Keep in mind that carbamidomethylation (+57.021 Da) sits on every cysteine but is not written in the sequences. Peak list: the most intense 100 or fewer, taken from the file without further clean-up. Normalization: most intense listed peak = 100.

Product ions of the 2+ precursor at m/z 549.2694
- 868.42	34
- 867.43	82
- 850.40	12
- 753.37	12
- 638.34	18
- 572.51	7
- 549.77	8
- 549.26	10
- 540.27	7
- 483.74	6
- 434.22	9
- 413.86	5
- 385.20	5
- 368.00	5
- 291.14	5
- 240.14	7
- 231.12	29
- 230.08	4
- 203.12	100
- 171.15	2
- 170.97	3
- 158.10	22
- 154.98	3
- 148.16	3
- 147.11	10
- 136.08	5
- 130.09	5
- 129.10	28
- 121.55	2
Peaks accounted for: y1-H2O at 129.10 | y1-NH3 at 130.09 | immonium Y at 136.08 | y1 at 147.11 | a2 at 203.12 | internal-ND at 230.08 | b2 at 231.12 | y7++ at 434.22 | y8++ at 483.74 | prec-H2O++ at 540.27 | y5 at 638.34 | y6 at 753.37 | y7-NH3 at 850.40 | y7 at 867.43
Proposed peptide: MVNDAEKYK 0.98
Modifications: none; Precursor mass error: +1.8 ppm; Bond coverage: 5 of 8; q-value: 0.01; Residues whose order the peaks leave open: A5-Y8

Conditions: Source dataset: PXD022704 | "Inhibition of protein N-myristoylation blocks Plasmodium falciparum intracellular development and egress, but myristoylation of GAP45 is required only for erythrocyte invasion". The material is from Plasmodium falciparum 3D7. Sample details: strain: 3D7; material: schizont-stage parasites (saponin-lysed infected erythrocytes); treatment: vehicle (DMSO); time: 11 hours labelling, 34 to 45 hours post-invasion; medium: RPMI 1640 with Albumax II; extract: YnMyr-labelled proteins, neutravidin enriched. The digestion used trypsin. Note that the instrument was Q Exactive.